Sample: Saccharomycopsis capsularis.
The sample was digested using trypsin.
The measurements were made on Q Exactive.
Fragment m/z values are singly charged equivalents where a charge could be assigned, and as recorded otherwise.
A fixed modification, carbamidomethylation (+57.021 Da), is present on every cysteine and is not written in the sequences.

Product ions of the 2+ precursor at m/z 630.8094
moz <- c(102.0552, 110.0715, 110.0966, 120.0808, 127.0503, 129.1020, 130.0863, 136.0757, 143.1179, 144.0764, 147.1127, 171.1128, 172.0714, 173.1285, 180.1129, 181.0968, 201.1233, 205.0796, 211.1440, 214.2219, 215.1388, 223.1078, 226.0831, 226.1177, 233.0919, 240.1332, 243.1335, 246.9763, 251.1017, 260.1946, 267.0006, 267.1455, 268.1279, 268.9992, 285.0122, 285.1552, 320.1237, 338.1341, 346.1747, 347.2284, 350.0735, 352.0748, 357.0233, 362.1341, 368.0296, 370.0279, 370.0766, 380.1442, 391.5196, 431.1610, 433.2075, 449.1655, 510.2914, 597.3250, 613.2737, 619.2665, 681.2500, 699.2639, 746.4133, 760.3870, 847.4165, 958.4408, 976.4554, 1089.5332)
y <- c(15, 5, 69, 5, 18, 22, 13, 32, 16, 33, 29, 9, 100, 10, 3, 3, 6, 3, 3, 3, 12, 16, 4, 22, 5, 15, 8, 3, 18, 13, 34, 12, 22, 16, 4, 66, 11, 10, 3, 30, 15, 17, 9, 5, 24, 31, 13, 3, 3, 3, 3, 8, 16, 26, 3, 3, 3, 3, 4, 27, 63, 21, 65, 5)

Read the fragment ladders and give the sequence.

Precursor: m/z 630.8094; charge: 2+; neutral mass: 1259.604 Da.

Reading from the C-terminal end, the y series starts at water plus a proton (19.018):
y1 147.1127: +128.0949 = K
y2 260.1946: +113.0819 = L/I
y3 347.2284: +87.0338 = S
y4 510.2914: +163.0630 = Y
y5 597.3250: +87.0336 = S
y6 760.3870: +163.0620 = Y
y7 847.4165: +87.0295 = S
y8 976.4554: +129.0389 = E
Gap between the last y ion and the whole peptide (MH+): 284.16 = a mass that would fit Q + R

The b ladder begins at 1.007 (a proton) and is read from the N-terminus:
b2 172.0714: +171.0641 = a mass that would fit G + N
b3 285.1552: +113.0838 = L/I

From these steps alone: [171.0641]LESYSYSLK. I and L are not distinguished.

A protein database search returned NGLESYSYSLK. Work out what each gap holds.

- NG: calculated 171.064, observed 171.0641
Peptide mass: 1259.603 Da (calculated).

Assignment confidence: 99%
Peak identities:
* 147.11 = y1
* 260.19 = y2
* 347.23 = y3
* 510.29 = y4
* 597.33 = y5
* 760.39 = y6
* 847.42 = y7
* 976.46 = y8
* 172.07 = b2
* 285.16 = b3
* 129.10 = y1-H2O
* 130.09 = y1-NH3
* 267.15 = b3-H2O
* 268.13 = b3-NH3
* 144.08 = a2
* 143.12 = GL-CO internal
* 171.11 = GL internal
* 173.13 = SL-CO internal
* 201.12 = SL internal
* 215.14 = LE-CO internal
* 223.11 = SY-CO internal
* 233.09 = SY-H2O internal
* 243.13 = LE internal
* 251.10 = SY internal
* 320.12 = SYS-H2O internal
* 338.13 = SYS internal
* 362.13 = ESY-H2O internal
* 380.14 = ESY internal
* 102.06 = E immonium
* 136.08 = Y immonium